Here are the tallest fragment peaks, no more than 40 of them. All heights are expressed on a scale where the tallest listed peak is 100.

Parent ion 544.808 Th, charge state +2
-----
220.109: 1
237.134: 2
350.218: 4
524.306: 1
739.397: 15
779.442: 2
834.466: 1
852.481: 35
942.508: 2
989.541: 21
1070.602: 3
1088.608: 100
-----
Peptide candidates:
1. VHLSQK(+86.04)YK, 90%
Chemical formula: C50H81N13O14 | Share of listed intensity explained: 98% | Order not shown by the fragments: S4-Q5
Identified fragments:
* 237.134 = b2
* 350.218 = b3
* 524.306 = y3
* 739.397 = y5
* 779.442 = b6
* 834.466 = y6-H2O
* 852.481 = y6
* 942.508 = b7
* 989.541 = y7
* 1088.608 = prec

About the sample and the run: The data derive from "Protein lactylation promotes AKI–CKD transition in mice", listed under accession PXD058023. The sample originates from Mus musculus. Sample conditions: material: kidney. Proteolytic enzyme: trypsin. Analysis was carried out on timsTOF Pro. Fragment peaks have been charge-reduced to 1+ wherever their charge could be determined.